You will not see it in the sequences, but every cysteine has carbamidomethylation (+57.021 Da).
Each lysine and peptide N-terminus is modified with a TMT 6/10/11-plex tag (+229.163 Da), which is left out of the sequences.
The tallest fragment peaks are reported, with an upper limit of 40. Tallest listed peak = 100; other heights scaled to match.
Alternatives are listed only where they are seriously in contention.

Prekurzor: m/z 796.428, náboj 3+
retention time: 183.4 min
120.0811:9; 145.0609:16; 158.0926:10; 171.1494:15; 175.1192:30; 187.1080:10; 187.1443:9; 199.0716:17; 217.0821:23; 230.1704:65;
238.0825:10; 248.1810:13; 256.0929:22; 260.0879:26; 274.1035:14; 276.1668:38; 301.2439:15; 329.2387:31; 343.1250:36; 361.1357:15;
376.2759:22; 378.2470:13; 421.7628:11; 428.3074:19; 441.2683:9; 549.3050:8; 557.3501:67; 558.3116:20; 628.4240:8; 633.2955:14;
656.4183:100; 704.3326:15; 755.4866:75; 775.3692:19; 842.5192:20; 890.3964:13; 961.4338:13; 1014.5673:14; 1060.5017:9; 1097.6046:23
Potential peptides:
- VVEVVSGDTLVVADAANNETR | 0.99
Molecular formula: C98[13C]4H172N27[15N]O37
Theoretical neutral mass: 2386.2543 Da
Matched intensity: 81%
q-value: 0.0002
Order taken from the database: G7-D8, T9-V11, N17-E19
Explained peaks:
145.0609 int. SG
158.0926 y1-NH3
175.1192 y1
187.1080 int. VS
199.0716 int. DT-H2O
217.0821 int. DT
230.1704 whole tag
256.0929 int. GDT-H2O
260.0879 int. SGD
274.1035 int. GDT
276.1668 y2
301.2439 a1
329.2387 b1
361.1357 int. SGDT
428.3074 b2
557.3501 b3
628.4240 a4
633.2955 y5
656.4183 b4
704.3326 y6
755.4866 b5
775.3692 y7
842.5192 b6
890.3964 y8
961.4338 y9
1014.5673 b8
1060.5017 y10
1097.6046 b9-H2O

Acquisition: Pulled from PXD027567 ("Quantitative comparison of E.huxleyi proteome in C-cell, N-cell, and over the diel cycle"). The sample was obtained from Emiliania huxleyi. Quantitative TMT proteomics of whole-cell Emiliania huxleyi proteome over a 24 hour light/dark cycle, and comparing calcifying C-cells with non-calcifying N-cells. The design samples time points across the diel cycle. Digest: trypsin. Precursors were fragmented using HCD; instrument: Q Exactive HF.